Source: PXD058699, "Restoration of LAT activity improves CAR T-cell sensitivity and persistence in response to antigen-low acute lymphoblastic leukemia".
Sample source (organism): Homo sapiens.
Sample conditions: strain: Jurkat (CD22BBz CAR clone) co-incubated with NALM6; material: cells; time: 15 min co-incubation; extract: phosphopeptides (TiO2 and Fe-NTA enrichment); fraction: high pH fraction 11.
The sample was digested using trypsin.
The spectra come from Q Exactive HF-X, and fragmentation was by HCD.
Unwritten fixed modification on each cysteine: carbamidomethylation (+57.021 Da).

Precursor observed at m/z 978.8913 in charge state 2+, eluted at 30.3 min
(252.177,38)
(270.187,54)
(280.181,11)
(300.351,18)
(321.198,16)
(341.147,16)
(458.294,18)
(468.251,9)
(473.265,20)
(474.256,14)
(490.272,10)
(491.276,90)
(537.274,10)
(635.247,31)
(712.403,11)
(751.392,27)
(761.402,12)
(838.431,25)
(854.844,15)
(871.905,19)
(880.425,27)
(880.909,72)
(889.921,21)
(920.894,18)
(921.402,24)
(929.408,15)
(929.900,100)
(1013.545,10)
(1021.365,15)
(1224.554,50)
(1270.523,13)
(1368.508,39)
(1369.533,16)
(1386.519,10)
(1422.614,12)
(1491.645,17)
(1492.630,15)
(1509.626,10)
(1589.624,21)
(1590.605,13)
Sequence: HK[Label:2H(4)]S[Phospho]ES[Phospho]PCESPYPNEK[Label:2H(4)]
Probability: 0.99
Other possibilities: none
Modified residues: a SILAC label on K2, phosphorylation on S3, phosphorylation on S5 and a SILAC label on K15
Calculated mass: 1955.7613 Da
Mass error: +3.4 ppm
Cleavages seen: 6 of 14
From protein: THO complex subunit 2 (THOC2, Q8NI27)
Position in protein: 1512-1526
Residues the ladder does not order: H1-K2, S3-S5, P6-E8, P10-Y11, P12-N13, E14-K15
Fragment ions:
b2-H2O 252.18
b2 270.19
y2 280.18
PNE internal 341.15
b4-H3PO4 468.25
y4-H2O 473.27
y4-NH3 474.26
y4 491.28
b5-H3PO4 635.25
y6 751.39
y7 838.43
b14-H3PO4²⁺ 854.84
p-H3PO4²⁺ 929.90
b8-H3PO4 1021.37
y10 1224.55
y12-H3PO4 1422.61
y13-H3PO4 1589.62